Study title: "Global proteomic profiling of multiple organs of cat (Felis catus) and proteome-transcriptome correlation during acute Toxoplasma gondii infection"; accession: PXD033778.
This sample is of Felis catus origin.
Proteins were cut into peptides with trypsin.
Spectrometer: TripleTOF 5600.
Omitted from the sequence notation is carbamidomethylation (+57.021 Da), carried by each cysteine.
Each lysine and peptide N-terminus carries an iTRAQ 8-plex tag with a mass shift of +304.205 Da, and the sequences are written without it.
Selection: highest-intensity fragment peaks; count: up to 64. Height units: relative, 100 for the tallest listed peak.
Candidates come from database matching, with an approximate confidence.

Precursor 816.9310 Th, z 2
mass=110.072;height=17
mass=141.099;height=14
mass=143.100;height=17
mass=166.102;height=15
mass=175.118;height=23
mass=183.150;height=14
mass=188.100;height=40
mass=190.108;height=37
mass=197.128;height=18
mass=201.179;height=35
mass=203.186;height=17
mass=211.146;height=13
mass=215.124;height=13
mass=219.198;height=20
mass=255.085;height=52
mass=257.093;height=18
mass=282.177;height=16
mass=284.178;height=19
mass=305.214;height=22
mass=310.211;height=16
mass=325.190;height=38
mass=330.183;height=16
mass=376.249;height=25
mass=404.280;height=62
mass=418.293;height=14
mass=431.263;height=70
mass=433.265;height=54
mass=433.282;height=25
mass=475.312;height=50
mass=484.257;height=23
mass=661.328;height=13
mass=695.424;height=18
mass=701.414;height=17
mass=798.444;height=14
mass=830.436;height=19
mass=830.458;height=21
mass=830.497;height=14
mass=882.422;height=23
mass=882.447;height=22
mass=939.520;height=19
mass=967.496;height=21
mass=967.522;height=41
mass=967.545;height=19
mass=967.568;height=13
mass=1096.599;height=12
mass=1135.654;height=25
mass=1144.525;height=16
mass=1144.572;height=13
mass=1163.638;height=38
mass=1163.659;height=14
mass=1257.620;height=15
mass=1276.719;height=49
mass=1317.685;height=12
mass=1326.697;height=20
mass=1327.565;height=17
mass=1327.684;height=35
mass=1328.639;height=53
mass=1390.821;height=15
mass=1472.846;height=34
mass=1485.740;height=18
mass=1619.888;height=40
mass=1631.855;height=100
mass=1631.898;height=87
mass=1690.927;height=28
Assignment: ALFDSYTNLER
How sure: strong, 90%
Competing matches: none
Formula: C66[13C]7H113N18[15N]O23 | Share of listed intensity explained: 6% | Backbone bonds with an ion: 4 of 10 | From protein: Abl interactor 2 (ABI2, A0ABI8A588) | Position in protein: 18-28 | Taxon: Felis catus | Measured neutral mass: 1631.847 Da
Explained peaks: y1 (175.118), intact tag (305.214), b1 (376.249), y7 (882.422), y9 (1144.525)